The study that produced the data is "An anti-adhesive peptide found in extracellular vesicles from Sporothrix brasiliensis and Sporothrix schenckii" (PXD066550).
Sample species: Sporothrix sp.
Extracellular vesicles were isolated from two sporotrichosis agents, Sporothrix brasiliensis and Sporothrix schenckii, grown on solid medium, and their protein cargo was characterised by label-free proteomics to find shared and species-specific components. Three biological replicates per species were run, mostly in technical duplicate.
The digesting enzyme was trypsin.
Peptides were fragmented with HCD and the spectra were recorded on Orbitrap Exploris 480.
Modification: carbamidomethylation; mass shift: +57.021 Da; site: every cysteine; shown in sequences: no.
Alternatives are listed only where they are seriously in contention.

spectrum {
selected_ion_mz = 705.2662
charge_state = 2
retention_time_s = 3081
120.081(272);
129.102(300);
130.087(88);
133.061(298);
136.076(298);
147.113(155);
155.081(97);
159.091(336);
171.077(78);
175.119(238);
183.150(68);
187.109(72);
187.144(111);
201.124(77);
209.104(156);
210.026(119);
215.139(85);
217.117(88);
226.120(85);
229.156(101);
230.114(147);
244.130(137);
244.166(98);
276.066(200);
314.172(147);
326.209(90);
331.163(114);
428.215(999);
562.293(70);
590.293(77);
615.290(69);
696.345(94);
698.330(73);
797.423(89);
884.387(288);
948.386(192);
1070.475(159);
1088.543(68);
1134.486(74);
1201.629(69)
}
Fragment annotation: y(1) = 175.119, y(4) = 615.290, y(7) = 948.386, b(2) = 276.066, y(5)-CH4SO = 698.330, y(7)-CH4SO = 884.387, y(8)-CH4SO = 1070.475, immonium Y = 136.076, immonium W = 159.091
Putative IDs: {"DCWGEM[Oxidation]YNYR": "probable"}
Modified residues: oxidation on M6 | Elemental formula: C60H80N16O20S2 | Explained intensity: 29% | Neutral mass: 1408.518 Da